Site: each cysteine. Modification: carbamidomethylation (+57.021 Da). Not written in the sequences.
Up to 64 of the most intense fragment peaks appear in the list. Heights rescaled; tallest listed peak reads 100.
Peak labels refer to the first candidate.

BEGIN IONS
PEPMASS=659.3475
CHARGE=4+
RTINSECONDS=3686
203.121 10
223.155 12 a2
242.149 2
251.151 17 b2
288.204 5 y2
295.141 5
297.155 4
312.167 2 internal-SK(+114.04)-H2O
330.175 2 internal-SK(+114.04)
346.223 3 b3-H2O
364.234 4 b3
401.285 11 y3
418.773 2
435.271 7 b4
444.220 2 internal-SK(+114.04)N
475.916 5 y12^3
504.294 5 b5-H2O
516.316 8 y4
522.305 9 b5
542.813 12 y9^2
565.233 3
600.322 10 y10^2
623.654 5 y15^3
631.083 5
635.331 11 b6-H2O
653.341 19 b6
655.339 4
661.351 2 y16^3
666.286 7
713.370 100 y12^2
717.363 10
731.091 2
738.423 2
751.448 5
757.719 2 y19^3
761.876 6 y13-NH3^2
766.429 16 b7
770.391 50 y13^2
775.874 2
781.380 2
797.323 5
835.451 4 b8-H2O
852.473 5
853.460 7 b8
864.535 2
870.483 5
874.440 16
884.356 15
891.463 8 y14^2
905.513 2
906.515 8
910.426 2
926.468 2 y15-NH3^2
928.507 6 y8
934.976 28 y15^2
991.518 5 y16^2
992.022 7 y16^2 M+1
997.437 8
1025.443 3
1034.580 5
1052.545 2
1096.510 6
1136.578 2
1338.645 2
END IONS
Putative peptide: HLIASMLSK(+114.04)NPEDRPSLDDIIR [0.99]
Mods: a diglycine remnant of ubiquitin on K9; Calculated mass: 2633.3595 Da; Matched intensity: 72%; Bond coverage: 15 of 21; From protein: Serine/threonine-protein kinase PLK2 (Plk2, P53351); Residues: 306-327; Protein's organism: Mus musculus; Residues whose order the peaks leave open: H1-L2, P11-E12, P15-D18, I21-R22

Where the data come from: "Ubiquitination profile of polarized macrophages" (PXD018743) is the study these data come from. The sample comes from Mus musculus. Recorded for this sample: material: macrophages; treatment: interleukin-4; extract: K-ε-GG ubiquitin remnant peptide enrichment. For digestion, trypsin was used. These are HCD spectra acquired on Q Exactive.